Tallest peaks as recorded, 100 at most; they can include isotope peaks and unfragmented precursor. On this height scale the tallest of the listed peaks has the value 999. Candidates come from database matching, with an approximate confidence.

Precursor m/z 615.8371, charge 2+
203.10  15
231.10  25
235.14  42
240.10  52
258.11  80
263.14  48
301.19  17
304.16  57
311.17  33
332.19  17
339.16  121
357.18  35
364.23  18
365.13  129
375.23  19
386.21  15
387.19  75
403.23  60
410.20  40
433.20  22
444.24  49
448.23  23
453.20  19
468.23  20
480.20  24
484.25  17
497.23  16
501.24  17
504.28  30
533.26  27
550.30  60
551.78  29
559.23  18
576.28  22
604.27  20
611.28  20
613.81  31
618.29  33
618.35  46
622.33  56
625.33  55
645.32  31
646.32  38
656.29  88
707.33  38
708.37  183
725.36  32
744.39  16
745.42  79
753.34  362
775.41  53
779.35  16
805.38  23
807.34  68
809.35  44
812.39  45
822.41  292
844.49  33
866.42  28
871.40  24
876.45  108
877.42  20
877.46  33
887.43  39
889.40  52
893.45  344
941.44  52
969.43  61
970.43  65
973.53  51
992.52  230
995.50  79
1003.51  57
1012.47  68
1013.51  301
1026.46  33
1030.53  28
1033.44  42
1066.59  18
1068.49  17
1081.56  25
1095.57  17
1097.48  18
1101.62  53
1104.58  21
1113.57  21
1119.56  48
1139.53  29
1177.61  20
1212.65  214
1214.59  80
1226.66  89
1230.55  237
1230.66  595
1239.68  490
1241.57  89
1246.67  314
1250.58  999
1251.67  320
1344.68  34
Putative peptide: EKEVQLESLR (prob. 0.90)
Modified residues: none; Matched intensity: 11%; Bonds covered: 6 of 9; Observed mass: 1229.660 Da
Peaks accounted for: 375.23 [y3]; 387.19 [b3]; 504.28 [y4]; 745.42 [y6]; 844.49 [y7]; 973.53 [y8]; 1101.62 [y9]; 1230.66 [prec]

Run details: The sample derives from Mus musculus. Proteolytic enzyme: trypsin. Which instrument? timsTOF Pro 2. Note that fragments of known charge are reported as if singly charged.